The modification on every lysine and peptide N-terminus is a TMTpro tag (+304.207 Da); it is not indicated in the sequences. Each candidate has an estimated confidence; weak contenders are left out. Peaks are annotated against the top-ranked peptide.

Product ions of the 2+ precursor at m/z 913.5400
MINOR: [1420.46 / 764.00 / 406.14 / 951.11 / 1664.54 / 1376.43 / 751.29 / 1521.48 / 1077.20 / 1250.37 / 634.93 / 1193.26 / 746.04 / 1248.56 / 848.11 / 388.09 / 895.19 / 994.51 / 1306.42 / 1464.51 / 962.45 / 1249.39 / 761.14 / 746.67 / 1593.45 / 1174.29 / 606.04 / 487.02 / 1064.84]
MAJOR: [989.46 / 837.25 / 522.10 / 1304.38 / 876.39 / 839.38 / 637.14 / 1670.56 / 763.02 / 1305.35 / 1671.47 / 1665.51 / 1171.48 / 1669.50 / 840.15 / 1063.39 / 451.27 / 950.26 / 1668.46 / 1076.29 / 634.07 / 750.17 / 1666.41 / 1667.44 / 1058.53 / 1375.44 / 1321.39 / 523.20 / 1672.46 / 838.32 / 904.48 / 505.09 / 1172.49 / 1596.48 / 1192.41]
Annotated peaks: {"451.27": "y1", "522.10": "y2", "637.14": "y3", "750.17": "y4", "837.25": "y5", "950.26": "y6", "1063.39": "y7", "1192.41": "y8", "1321.39": "y9", "1420.46": "y10", "406.14": "b1", "505.09": "b2", "634.07": "b3", "763.02": "b4", "876.39": "b5", "989.46": "b6", "1076.29": "b7", "1304.38": "b9", "1375.44": "b10", "1174.29": "y8-H2O", "487.02": "b2-H2O", "1058.53": "b7-H2O", "1171.48": "b8-H2O", "606.04": "a3", "904.48": "precursor-H2O++", "523.20": "y2 isotope", "634.93": "b3 isotope", "751.29": "y4 isotope", "764.00": "b4 isotope", "838.32": "y5 isotope", "951.11": "y6 isotope", "1077.20": "b7 isotope", "1172.49": "b8-H2O isotope", "1193.26": "y8 isotope", "1305.35": "b9 isotope", "1376.43": "b10 isotope"}
Peptide candidates:
1. TVEELISLDAK, probability 99%
Modifications: only the fixed ones | Chemical formula: C69[13C]14H142N14[15N]4O26 | Calculated monoisotopic mass: 1825.0694 Da | Matched intensity: 71% | Order not fixed by the main ion series: none

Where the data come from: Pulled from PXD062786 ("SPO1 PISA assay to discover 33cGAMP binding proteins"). The analysed material came from Bacillus phage SPO1. Sample conditions: material: phage-infected cell lysate; extract: soluble protein after heat treatment (PISA); multiplexed conditions: buffer control, 3′3′-cGAMP 200 µM, 3′3′-cGG 200 µM; heat gradient 48–58 °C. The sample was digested using trypsin. MS2 spectra: CID, acquired on Orbitrap Eclipse. MS2 resolution: low (0.5 m/z tolerance).